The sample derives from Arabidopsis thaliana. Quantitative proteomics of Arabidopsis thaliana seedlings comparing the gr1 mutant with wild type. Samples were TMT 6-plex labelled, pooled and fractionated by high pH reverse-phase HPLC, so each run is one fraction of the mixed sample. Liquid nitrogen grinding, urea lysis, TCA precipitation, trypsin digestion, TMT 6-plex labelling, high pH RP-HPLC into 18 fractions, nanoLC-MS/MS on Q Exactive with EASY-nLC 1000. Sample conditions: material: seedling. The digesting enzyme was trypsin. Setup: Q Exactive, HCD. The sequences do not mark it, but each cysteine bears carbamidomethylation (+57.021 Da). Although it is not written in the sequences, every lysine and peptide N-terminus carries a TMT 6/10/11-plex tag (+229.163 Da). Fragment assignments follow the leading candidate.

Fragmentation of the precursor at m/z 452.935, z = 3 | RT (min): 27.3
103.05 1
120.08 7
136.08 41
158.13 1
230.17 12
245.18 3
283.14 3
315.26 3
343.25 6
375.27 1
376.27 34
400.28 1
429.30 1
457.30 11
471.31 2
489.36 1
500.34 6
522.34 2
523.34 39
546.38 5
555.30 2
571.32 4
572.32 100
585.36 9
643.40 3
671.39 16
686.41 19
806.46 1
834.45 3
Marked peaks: 120.08 Imm-F, 136.08 Imm-Y, 230.17 cleaved tag, 315.26 a1, 343.25 b1, 376.27 y1, 429.30 a2, 457.30 b2, 523.34 y2, 555.30 b3-17, 572.32 b3, 643.40 a4, 671.39 b4, 686.41 y3, 806.46 a5, 834.45 b5
Assignment: INDVYFK
Posterior probability: 0.99
Alternative assignments: nothing close
Mods: only the fixed ones | Chemical formula: C59[13C]8H103N11[15N]2O16 | Theoretical neutral mass: 1355.7855 Da | Intensity explained: 89% | Cleavages seen: 6 of 6 | Neutral mass: 1355.783 Da | Order not shown by the fragments: none